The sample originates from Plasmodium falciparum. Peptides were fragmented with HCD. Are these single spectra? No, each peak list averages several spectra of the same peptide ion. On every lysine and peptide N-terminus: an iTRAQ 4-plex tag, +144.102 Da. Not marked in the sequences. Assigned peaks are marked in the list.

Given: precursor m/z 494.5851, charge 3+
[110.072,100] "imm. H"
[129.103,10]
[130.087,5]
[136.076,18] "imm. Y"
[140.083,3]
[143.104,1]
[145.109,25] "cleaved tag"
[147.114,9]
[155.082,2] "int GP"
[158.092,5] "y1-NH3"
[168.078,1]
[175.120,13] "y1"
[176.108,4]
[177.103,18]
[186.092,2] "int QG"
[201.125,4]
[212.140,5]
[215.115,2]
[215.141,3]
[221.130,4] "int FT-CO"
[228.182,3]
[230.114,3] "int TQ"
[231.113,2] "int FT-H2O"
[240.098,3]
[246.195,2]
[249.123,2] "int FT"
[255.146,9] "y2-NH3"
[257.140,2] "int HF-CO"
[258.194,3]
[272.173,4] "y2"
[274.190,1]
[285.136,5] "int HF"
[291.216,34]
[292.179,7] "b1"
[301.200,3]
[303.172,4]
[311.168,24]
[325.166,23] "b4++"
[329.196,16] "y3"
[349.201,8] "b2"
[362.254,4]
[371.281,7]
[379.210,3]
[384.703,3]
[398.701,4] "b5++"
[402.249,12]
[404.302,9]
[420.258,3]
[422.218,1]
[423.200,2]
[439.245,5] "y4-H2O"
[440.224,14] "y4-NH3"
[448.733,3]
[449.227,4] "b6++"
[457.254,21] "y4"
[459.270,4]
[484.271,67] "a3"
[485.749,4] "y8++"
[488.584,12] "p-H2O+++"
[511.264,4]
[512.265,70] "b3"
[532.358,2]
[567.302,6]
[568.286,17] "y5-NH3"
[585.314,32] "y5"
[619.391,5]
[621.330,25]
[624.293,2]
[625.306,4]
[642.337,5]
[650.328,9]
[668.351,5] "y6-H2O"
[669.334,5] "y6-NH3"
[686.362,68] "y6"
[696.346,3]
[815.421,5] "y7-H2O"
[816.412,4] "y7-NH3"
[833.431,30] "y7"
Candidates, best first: {"FGYHFTQQGPR": "99%"}
Modified residues: only the fixed ones
Theoretical neutral mass: 1480.7333 Da
Intensity explained: 71%
Residues whose order the peaks leave open: none